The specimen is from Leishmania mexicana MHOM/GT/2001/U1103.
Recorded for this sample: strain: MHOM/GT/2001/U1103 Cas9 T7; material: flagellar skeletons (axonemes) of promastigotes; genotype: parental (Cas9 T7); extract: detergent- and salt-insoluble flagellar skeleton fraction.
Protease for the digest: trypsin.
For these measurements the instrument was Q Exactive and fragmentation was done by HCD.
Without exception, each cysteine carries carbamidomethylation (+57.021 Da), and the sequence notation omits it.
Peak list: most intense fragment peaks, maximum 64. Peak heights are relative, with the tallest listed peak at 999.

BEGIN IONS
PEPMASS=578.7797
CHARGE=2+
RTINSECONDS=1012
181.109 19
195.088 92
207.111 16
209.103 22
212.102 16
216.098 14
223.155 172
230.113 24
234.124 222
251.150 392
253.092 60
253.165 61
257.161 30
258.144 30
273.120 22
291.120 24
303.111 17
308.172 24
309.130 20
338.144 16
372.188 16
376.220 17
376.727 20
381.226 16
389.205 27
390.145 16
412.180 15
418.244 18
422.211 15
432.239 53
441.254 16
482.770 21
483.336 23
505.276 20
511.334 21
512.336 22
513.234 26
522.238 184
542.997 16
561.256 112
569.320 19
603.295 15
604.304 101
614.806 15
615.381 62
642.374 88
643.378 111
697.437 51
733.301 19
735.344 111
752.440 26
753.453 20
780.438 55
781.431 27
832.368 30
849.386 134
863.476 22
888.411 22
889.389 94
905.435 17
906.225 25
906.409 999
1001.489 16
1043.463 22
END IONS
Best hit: LHGNMSQVDR - 99%
Chemical formula: C46H77N17O16S
Precursor mass error: -0.6 ppm
Intensity explained: 62%
Backbone bonds with an ion: 5 of 9
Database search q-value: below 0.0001
Observed mass: 1155.545 Da
Order not shown by the fragments: S6-R10
Interpreted peaks:
195.088  int HG
216.098  int SQ
223.155  a2+
251.150  b2+
273.120  y2-NH3+
303.111  int GNM
308.172  b3+
309.130  int HGN
372.188  y3-NH3+
390.145  int GNMS
422.211  b4+
513.234  y9-H2O++
522.238  y9++
604.304  y5+
735.344  y6+
832.368  y7-NH3+
849.386  y7+
889.389  y8-NH3+
906.409  y8+
1043.463  y9+